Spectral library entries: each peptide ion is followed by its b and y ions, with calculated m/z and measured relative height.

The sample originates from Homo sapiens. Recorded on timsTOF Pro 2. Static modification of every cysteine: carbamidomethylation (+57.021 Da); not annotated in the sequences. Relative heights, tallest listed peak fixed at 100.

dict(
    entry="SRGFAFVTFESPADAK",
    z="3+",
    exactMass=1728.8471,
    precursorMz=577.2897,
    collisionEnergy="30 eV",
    ions=[(251.137, 70, "y5^2"), (301.162, 49, "b3"), (501.267, 42, "y5"), (507.264, 43, "b9^2"), (519.267, 48, "b5"), (571.785, 89, "b10^2"), (588.299, 65, "y6"), (615.301, 39, "b11^2"), (663.828, 41, "b12^2"), (666.336, 56, "b6"), (699.346, 50, "b13^2"), (717.341, 42, "y7"), (765.404, 51, "b7"), (864.410, 49, "y8"), (866.452, 100, "b8"), (965.457, 63, "y9"), (1013.520, 19, "b9"), (1326.648, 21, "b12")]
)

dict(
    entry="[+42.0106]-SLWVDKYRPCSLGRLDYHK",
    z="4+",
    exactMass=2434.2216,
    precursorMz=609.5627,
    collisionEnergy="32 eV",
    ions=[(284.172, 11, "y2"), (429.213, 46, "b3"), (447.235, 100, "y3"), (544.796, 22, "y9^2"), (673.338, 63, "y11^2"), (674.329, 52, "b10^2"), (751.388, 78, "y12^2"), (831.447, 20, "y6"), (832.920, 25, "y13^2"), (888.469, 25, "y7"), (896.967, 50, "y14^2"), (937.491, 37, "b15^2"), (954.481, 39, "y15^2"), (1004.015, 32, "y16^2"), (1076.536, 32, "b17^2"), (1088.585, 34, "y9")]
)

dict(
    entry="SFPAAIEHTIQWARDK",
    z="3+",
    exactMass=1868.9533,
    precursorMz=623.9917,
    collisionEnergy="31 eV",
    ions=[(332.160, 39, "b3"), (418.241, 14, "y3"), (458.754, 25, "y7^2"), (489.278, 18, "y4"), (577.807, 45, "y9^2"), (587.319, 26, "b6"), (642.328, 37, "y10^2"), (675.357, 16, "y5"), (691.349, 28, "b12^2"), (698.870, 27, "y11^2"), (716.361, 25, "b7"), (734.389, 49, "y12^2"), (769.907, 34, "y13^2"), (803.416, 20, "y6"), (818.434, 100, "y14^2"), (862.431, 28, "b15^2"), (916.500, 22, "y7"), (1017.548, 32, "y8"), (1154.607, 21, "y9"), (1283.649, 16, "y10"), (1396.733, 16, "y11")]
)

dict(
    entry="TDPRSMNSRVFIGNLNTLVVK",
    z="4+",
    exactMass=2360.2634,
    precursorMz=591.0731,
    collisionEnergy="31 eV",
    ions=[(246.181, 53, "y2"), (345.250, 56, "y3"), (393.758, 50, "y7^2"), (458.334, 50, "y4"), (470.236, 61, "b4"), (523.246, 77, "b9^2"), (559.381, 95, "y5"), (572.780, 60, "b10^2"), (646.314, 97, "b11^2"), (673.424, 100, "y6"), (688.308, 58, "b6"), (702.856, 65, "b12^2"), (731.367, 45, "b13^2"), (786.508, 52, "y7"), (788.388, 92, "b14^2"), (802.351, 69, "b7"), (844.930, 62, "b15^2"), (900.551, 48, "y8"), (901.952, 26, "b16^2"), (946.525, 50, "y17^2"), (957.573, 39, "y9"), (1009.018, 53, "b18^2"), (1045.484, 42, "b9"), (1058.552, 38, "b19^2")]
)

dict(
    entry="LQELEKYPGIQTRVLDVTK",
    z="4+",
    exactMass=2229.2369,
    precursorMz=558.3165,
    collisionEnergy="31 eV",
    ions=[(242.150, 16, "b2"), (248.160, 19, "y2"), (347.229, 42, "y3"), (371.193, 45, "b3"), (462.256, 17, "y4"), (466.282, 27, "y8^2"), (484.277, 32, "b4"), (530.311, 40, "y9^2"), (575.340, 13, "y5"), (586.854, 29, "y10^2"), (613.319, 36, "b5"), (615.364, 36, "y11^2"), (663.891, 100, "y12^2"), (700.875, 30, "b12^2"), (741.414, 14, "b6"), (745.422, 33, "y13^2"), (809.470, 16, "y14^2"), (828.459, 6, "b14^2"), (830.509, 22, "y7"), (873.991, 49, "y15^2"), (904.477, 33, "b7"), (930.533, 18, "y16^2"), (931.557, 26, "y8"), (942.515, 14, "b16^2"), (992.049, 27, "b17^2"), (1059.616, 15, "y9"), (1489.837, 13, "y13")]
)

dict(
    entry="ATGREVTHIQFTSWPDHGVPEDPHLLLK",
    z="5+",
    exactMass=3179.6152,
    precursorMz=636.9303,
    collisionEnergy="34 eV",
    ions=[(312.216, 55, "y5^2"), (360.742, 28, "y6^2"), (373.281, 37, "y3"), (426.720, 30, "b8^2"), (483.262, 51, "b9^2"), (486.365, 35, "y4"), (531.303, 53, "y9^2"), (547.291, 100, "b10^2"), (614.326, 22, "b6"), (620.825, 64, "b11^2"), (623.424, 69, "y5"), (671.349, 31, "b12^2"), (677.878, 24, "y12^2"), (714.865, 6, "b13^2"), (715.373, 20, "b7"), (720.477, 23, "y6"), (783.917, 49, "y14^2"), (807.905, 25, "b14^2"), (835.504, 21, "y7"), (852.432, 37, "b8"), (856.431, 25, "b15^2"), (913.945, 20, "b16^2"), (920.473, 34, "y16^2"), (965.516, 22, "b9"), (1044.531, 32, "y18^2"), (1060.519, 33, "b19^2"), (1061.599, 27, "y9"), (1093.575, 11, "b10"), (1279.607, 29, "b23^2"), (1428.723, 21, "b13")]
)

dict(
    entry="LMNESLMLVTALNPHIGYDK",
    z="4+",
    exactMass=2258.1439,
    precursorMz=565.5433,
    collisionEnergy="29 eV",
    ions=[(262.140, 83, "y2"), (415.214, 88, "y7^2"), (482.225, 45, "y4"), (528.777, 94, "y9^2"), (564.296, 84, "y10^2"), (575.249, 30, "b5"), (595.309, 70, "y5"), (614.820, 74, "y11^2"), (664.354, 64, "y12^2"), (688.333, 49, "b6"), (720.896, 77, "y13^2"), (732.367, 53, "y6"), (819.374, 40, "b7"), (829.420, 29, "y7"), (842.958, 100, "y15^2"), (886.474, 76, "y16^2"), (932.458, 44, "b8"), (943.463, 39, "y8"), (1056.547, 29, "y9"), (1127.584, 41, "y10")]
)

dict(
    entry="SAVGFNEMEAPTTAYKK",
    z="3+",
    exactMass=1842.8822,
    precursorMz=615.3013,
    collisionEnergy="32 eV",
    ions=[(258.145, 60, "b3"), (462.235, 72, "b5"), (570.292, 74, "y10^2"), (610.356, 21, "y5"), (691.835, 77, "y12^2"), (705.320, 49, "b7"), (711.404, 32, "y6"), (765.369, 75, "y13^2"), (793.880, 45, "y14^2"), (808.456, 82, "y7"), (843.414, 100, "y15^2"), (849.396, 43, "b16^2"), (879.493, 43, "y8"), (1008.536, 49, "y9"), (1139.577, 52, "y10"), (1268.619, 13, "y11")]
)